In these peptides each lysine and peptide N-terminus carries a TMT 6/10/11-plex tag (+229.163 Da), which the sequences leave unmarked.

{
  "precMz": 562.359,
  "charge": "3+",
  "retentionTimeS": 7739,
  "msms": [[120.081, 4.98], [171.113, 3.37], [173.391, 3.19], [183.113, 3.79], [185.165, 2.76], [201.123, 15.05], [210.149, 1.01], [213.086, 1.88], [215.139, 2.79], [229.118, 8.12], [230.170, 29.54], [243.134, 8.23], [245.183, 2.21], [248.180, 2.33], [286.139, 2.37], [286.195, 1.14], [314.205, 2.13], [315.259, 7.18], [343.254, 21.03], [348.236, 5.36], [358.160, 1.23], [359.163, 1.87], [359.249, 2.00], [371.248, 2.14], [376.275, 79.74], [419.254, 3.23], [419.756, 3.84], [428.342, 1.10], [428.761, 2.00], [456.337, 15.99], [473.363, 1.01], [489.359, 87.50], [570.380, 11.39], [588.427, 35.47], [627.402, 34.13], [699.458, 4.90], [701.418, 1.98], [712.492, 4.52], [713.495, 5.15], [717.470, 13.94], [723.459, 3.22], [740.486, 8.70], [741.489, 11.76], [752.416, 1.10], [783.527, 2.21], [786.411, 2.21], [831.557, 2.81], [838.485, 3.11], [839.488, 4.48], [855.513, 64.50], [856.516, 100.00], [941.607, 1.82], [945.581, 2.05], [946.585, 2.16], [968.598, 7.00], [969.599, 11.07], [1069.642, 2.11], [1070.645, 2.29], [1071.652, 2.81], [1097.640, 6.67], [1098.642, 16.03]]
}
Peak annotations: 376.275 [y1] | 489.359 [y2] | 245.183 [y2++] | 588.427 [y3] | 717.470 [y4] | 945.581 [y6] | 343.254 [b1] | 456.337 [b2] | 570.380 [b3] | 627.402 [b4] | 740.486 [b5] | 855.513 [b6] | 968.598 [b7] | 1097.640 [b8] | 359.249 [y1-NH3] | 699.458 [y4-H2O] | 723.459 [b5-NH3] | 838.485 [b6-NH3] | 315.259 [a1] | 428.342 [a2] | 712.492 [a5] | 1069.642 [a8] | 171.113 [GL internal] | 201.123 [LD-CO internal] | 215.139 [LE-CO internal] | 229.118 [LD internal] | 243.134 [LE internal] | 286.139 [GLD internal] | 358.160 [DLE internal] | 230.170 [whole tag] | 946.585 [y6 M+1] | 1070.645 [a8 M+1] | 1071.652 [a8 M+2]
Possible peptides:
* ILNGLDLEVLK	99%
Modifications: only the fixed ones
Monoisotopic mass: 1684.0541 Da
Backbone bonds with an ion: 10 of 10
Neutral mass: 1684.055 Da

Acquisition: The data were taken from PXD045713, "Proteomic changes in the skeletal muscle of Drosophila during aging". Species of origin: Drosophila melanogaster. Experimental condition: run type: fraction series; strain: w1118; material: thorax (skeletal muscle), male; mixed conditions: age 1 week and 8 weeks; fraction: 6. For digestion, trypsin was used. Recorded with HCD fragmentation (instrument: Orbitrap Fusion).